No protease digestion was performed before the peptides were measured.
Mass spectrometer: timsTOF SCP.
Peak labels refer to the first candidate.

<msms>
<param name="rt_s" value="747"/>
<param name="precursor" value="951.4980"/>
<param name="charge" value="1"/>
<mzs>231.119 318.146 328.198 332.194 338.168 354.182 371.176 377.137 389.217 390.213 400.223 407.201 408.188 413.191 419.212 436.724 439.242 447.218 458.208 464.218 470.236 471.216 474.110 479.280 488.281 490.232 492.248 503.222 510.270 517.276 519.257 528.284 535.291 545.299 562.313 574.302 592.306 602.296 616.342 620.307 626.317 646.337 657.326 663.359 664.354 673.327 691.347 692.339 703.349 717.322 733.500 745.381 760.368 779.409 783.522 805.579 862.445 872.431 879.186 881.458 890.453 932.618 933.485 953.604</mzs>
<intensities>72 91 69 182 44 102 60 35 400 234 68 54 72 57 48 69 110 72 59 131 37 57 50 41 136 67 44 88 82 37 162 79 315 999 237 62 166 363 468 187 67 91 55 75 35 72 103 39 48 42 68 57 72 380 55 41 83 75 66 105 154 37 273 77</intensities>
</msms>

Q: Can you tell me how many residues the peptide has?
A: Peptide length = 10 residues.

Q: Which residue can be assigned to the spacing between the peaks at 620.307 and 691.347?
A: Subtraction gives 71.040, which matches the residue mass of alanine (A) (71.037).

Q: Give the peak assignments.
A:
332.194	y3
389.217	y4
407.201	b4
464.218	b5
488.281	y5
528.284	y6-NH3
545.299	y6
592.306	a7
602.296	b7-H2O
616.342	y7
620.307	b7
663.359	a8
664.354	a8 iso1
673.327	b8-H2O
691.347	b8
692.339	b8 iso1
779.409	y8
862.445	y9-H2O
933.485	prec-H2O

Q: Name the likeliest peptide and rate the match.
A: ATYAGVGANK (prob. 99%)

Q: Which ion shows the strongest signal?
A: That peak, m/z 545.299, is y6: the last 6 residues (GVGANK), charge 1+.

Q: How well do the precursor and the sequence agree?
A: Theoretical m/z = 951.4894, thus error = +9.0 ppm.

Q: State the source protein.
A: ALS2 C-terminal-like protein (ALS2CL, Q60I27), residues 698 to 707.

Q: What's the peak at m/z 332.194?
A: The signal at m/z 332.194 is annotated y3: the last 3 residues (ANK), charge 1+.